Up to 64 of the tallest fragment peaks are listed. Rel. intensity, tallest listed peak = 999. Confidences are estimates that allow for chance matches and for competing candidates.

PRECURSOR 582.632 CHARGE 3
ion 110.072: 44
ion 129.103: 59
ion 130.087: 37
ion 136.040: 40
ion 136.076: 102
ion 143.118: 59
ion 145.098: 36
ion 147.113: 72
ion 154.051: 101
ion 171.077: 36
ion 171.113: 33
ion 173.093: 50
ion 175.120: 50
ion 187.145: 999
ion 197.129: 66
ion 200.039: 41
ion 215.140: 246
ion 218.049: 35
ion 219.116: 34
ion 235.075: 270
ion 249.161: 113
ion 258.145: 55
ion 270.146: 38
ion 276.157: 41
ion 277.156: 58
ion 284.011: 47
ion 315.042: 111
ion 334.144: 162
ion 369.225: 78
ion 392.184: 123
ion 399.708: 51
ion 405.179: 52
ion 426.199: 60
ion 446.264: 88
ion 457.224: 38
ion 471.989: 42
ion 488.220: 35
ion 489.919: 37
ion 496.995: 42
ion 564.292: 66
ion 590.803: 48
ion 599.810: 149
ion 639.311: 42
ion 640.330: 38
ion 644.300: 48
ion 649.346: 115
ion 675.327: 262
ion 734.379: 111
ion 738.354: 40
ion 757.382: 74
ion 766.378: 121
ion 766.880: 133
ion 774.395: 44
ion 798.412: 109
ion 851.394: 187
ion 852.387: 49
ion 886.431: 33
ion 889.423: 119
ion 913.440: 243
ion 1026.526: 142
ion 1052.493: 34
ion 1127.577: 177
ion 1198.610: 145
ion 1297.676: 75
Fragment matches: 147.113 -> y1 | 276.157 -> y2 | 446.264 -> y4 | 798.412 -> y7 | 399.708 -> y7 2+ | 913.440 -> y8 | 457.224 -> y8 2+ | 1026.526 -> y9 | 1127.577 -> y10 | 564.292 -> y10 2+ | 1198.610 -> y11 | 599.810 -> y11 2+ | 1297.676 -> y12 | 649.346 -> y12 2+ | 766.378 -> y14 2+ | 215.140 -> b2 | 129.103 -> y1-H2O | 130.087 -> y1-NH3 | 258.145 -> y2-H2O | 590.803 -> y11-H2O 2+ | 734.379 -> y14-CH4SO 2+ | 197.129 -> b2-H2O | 187.145 -> a2 | 143.118 -> int VA-CO | 145.098 -> int AT-CO | 171.113 -> int VA | 173.093 -> int AT | 235.075 -> int SM(+15.99) | 334.144 -> int SM(+15.99)V | 405.179 -> int SM(+15.99)VA | 110.072 -> H immonium | 766.880 -> y14 2+ iso1
Best match: TLSM(+15.99)VATIDSQHGIEK
Conf.: firm
Modified residues: oxidation on M4
Intensity explained: 65%
Backbone bonds with an ion: 10 of 15
Protein: von Willebrand factor A domain-containing protein 5A (VWA5A, O00534)
Location: 179-194
Protein's organism: Homo sapiens
Neutral mass: 1744.874 Da
Stretches of unproven order: T1-L2, S3-M4, S10-H12, G13-I14

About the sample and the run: Organism(s): Homo sapiens. Fragmentation by HCD.